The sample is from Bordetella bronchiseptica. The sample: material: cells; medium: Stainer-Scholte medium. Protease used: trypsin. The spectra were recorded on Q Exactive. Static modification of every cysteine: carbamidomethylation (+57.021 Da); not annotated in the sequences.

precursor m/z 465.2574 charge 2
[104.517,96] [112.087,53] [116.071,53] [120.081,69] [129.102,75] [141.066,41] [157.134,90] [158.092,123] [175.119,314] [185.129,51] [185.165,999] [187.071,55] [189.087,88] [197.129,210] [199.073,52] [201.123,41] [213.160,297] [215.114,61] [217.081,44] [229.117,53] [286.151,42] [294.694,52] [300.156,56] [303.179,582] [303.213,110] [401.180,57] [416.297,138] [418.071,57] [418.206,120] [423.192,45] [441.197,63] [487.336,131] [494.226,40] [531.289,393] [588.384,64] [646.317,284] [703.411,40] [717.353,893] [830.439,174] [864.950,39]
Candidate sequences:
#1 VLADLDAGR: confident
PTMs: none; Elemental formula: C39H68N12O14; Calculated mass: 928.4978 Da; Precursor error: +2.6 ppm; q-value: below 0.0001; Protein match: Aspartokinase (L490_1512, A0ABR4R9W2); Protein's organism: Bordetella bronchiseptica; Measured neutral mass: 928.500 Da
What each peak is: 112.087 -> Imm-R-NH3; 157.134 -> internal-LA-CO; 158.092 -> y1-NH3; 175.119 -> y1; 185.129 -> internal-LA; 185.165 -> a2; 187.071 -> internal-AD; 201.123 -> internal-DL-CO; 213.160 -> b2; 215.114 -> y2-NH3; 229.117 -> internal-DL; 286.151 -> y3-NH3; 300.156 -> internal-LAD; 303.179 -> y3; 401.180 -> y4-NH3; 418.206 -> y4; 531.289 -> y5; 646.317 -> y6; 717.353 -> y7; 830.439 -> y8